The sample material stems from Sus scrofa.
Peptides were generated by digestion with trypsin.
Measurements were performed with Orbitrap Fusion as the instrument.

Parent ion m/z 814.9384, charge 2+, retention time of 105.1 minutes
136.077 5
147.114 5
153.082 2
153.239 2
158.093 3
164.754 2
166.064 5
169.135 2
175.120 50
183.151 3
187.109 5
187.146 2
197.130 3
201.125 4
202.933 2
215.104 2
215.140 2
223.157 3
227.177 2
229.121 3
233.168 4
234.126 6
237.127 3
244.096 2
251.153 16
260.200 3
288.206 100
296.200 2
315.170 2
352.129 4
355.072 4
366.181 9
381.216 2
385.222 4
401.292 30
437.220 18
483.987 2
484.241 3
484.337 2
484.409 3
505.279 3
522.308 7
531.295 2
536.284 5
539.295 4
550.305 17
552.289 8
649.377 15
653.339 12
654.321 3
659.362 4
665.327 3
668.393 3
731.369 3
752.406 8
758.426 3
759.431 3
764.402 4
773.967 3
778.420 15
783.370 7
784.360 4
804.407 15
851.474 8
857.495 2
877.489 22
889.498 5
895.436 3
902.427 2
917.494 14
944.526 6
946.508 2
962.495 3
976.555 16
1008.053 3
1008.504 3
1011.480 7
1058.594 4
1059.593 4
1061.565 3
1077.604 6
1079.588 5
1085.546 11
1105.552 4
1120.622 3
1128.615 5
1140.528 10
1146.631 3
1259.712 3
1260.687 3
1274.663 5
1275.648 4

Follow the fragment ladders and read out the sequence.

A precursor at m/z 814.9384 with charge 2+ means a neutral mass of 1627.862 Da.

y series, read from the C-terminus, starting from water plus a proton (19.018):
y1 175.120: +156.102 = R
y2 288.206: +113.086 = L/I
y3 401.292: +113.086 = L/I
y4 552.289: +150.997 = C(+47.98)
y5 653.339: +101.050 = T
y6 752.406: +99.067 = V
y7 851.474: +99.068 = V
y9 1079.588: +228.114 = perhaps D + L/I, or E + V (order unknown)
Mass difference, last y ion to MH+: 549.28 = a stretch of undetermined residues

We read the b series from the N-terminus, starting from a proton (1.007):
b2 251.153: +250.146 = perhaps H + L/I (order unknown)
b3 366.181: +115.028 = D
b4 437.220: +71.039 = A
b5 550.305: +113.085 = L/I
b6 649.377: +99.072 = V
b7 778.420: +129.043 = E
b8 877.489: +99.069 = V
b9 976.555: +99.066 = V
b10 1077.604: +101.049 = T

Reading, N- to C-terminus: [250.146]DALVEVVTC(+47.98)LLR (unresolved stretches are given as masses). L stands for leucine or isoleucine, which have the same mass.

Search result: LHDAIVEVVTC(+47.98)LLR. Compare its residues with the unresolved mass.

LH accounts for the 250.146 gap (calc. 250.143).
Peptide mass: 1627.860 Da (calculated).

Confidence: fairly confident, 90%
Identified fragments: 158.093 [y1-NH3]; 175.120 [y1]; 201.125 [internal VT]; 223.157 [a2]; 227.177 [internal LL]; 229.121 [internal VE]; 251.153 [b2]; 288.206 [y2]; 366.181 [b3]; 401.292 [y3]; 437.220 [b4]; 522.308 [a5]; 531.295 [y9-H2O²⁺]; 550.305 [b5]; 552.289 [y4]; 649.377 [b6]; 653.339 [y5]; 752.406 [y6]; 778.420 [b7]; 851.474 [y7]; 877.489 [b8]; 976.555 [b9]; 1059.593 [b10-H2O]; 1077.604 [b10]; 1079.588 [y9]